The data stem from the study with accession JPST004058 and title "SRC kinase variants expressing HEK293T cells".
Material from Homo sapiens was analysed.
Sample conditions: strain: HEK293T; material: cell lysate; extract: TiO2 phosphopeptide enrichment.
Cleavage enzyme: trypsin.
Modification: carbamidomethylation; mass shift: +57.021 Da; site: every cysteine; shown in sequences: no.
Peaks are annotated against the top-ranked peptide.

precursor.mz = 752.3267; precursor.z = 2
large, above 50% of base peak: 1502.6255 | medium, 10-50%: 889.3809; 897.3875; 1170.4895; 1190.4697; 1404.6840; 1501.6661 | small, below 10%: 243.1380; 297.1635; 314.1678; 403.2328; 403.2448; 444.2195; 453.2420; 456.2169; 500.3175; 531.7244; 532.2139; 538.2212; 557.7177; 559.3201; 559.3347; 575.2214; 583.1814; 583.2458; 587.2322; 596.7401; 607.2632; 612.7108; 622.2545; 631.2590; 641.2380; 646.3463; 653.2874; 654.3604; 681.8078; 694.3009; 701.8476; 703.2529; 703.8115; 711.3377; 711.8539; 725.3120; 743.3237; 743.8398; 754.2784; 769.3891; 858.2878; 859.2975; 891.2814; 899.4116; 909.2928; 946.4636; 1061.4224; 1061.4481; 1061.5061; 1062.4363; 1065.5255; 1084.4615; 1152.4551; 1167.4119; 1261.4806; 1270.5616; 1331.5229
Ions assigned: b2+ 243.1380 | b3+ 314.1678 | y3+ 403.2328 | y5+ 559.3201 | y10-NH3++ 587.2322 | y11-H2O++ 622.2545 | y11++ 631.2590 | y6+ 646.3463 | prec-H2O++ 743.3237 | b7+ 858.2878 | y7+ 889.3809 | y9+ 1061.4224 | y10+ 1190.4697
Match: ELAEDGY[Phospho]SGVEVR
Confidence: 0.99
Lower-ranked matches: none close
Modified residues: phosphorylation on Y7
Calculated monoisotopic mass: 1502.6290 Da
Mass error: +6.5 ppm
Cleavages seen: 7 of 12
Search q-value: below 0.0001
Observed mass: 1502.639 Da